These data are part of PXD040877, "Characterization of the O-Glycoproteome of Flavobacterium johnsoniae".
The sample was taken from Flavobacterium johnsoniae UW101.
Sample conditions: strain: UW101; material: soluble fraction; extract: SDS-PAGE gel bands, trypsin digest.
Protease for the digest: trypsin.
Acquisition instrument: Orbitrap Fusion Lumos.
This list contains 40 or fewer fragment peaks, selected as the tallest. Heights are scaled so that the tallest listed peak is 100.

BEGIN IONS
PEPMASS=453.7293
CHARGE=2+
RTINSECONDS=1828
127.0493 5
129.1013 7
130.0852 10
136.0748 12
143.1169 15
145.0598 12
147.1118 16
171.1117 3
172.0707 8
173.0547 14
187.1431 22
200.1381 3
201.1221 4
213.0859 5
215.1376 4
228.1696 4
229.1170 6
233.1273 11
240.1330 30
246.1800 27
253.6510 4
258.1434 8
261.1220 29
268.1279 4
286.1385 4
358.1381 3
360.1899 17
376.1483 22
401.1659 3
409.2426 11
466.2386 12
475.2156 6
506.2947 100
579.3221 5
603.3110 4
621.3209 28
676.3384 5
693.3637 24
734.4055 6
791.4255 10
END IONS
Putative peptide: N(+0.98)GIDPYVK, probability 99%
Chemical formula: C41H63N9O14; Theoretical neutral mass: 905.4494 Da; Precursor mass error: -6.0 ppm; Cleavages seen: 7 of 7; Protein's organism: Flavobacterium johnsoniae
Annotation: y1 at 147.1118; y2 at 246.1800; y3 at 409.2426; y4 at 506.2947; y4^2 at 253.6510; y5 at 621.3209; y6 at 734.4055; y7 at 791.4255; b2 at 173.0547; b3 at 286.1385; b4 at 401.1659; y1-H2O at 129.1013; y1-NH3 at 130.0852; y2-H2O at 228.1696; y5-H2O at 603.3110; b3-H2O at 268.1279; a2 at 145.0598; a3 at 258.1434; int(GI-CO) at 143.1169; int(GI) at 171.1117; int(ID-CO) at 201.1221; int(DP) at 213.0859; int(ID) at 229.1170; int(PY-CO) at 233.1273; int(PY) at 261.1220; int(PYV) at 360.1899; int(DPY) at 376.1483; int(DPYV) at 475.2156; Imm-Y at 136.0748